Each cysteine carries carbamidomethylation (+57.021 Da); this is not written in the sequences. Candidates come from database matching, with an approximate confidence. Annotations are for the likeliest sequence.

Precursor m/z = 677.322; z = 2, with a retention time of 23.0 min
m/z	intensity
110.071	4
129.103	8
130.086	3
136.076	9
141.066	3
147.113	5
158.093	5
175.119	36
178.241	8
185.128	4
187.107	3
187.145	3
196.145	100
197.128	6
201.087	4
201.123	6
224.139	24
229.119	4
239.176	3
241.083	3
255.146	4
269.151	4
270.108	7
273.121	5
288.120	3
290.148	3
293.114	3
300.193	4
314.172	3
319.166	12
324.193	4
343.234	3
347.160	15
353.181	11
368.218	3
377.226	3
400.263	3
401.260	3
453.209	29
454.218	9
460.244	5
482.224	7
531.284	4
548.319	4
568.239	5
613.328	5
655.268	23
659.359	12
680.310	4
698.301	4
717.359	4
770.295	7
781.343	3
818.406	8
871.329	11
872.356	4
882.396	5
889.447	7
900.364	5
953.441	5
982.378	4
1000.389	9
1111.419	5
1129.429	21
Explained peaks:
141.07: b2-H2O
158.09: y1-NH3
175.12: y1
270.11: b3-H2O
273.12: y2-NH3
288.12: b3
290.15: y2
680.31: y6
717.36: y7-CH4SO
781.34: y7
818.41: y8-CH4SO
882.40: y8
953.44: y9
First choice: GTELATTAAM(ox)TDR
Chance of being right: 90%
Share of listed intensity explained: 17%; Bond coverage: 7 of 12; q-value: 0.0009

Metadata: Organism: Moorella thermoacetica ATCC 39073. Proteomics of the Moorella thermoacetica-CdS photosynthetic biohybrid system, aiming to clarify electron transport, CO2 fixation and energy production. Recorded for this sample: strain: ATCC 39073. Proteins were subjected to digestion with trypsin. Note that the data were acquired on Orbitrap Fusion Lumos with HCD fragmentation.